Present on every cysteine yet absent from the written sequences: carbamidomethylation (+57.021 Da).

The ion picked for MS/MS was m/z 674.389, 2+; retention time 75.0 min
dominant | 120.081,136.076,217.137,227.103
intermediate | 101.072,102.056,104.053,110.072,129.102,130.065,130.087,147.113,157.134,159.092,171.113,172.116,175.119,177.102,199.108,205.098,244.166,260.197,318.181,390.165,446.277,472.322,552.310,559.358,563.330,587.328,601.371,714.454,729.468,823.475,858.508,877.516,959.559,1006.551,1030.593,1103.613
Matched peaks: 120.081: imm(F), 205.098: b2, 1030.593: y9, 446.277: y3, 147.113: y1, 159.092: imm(W), 959.559: y8, 318.181: b3, 729.468: y6, 129.102: y1-H2O, 260.197: y2, 130.087: y1-NH3, 858.508: y7, 171.113: GI internal, 559.358: y4, 102.056: imm(E), 177.102: a2
Best candidate: FGIATEGLLWLK, probability 99%
Mods: none | Matched intensity: 48% | Bond coverage: 9 of 11 | Observed mass: 1346.763 Da | Order not fixed by the main ion series: F1-G2, G7-L8

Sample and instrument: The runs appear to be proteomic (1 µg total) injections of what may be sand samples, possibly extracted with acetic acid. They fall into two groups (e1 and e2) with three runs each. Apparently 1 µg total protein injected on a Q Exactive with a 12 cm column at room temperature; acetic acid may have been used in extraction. Enzymatic digestion was performed using trypsin. Fragmented by HCD.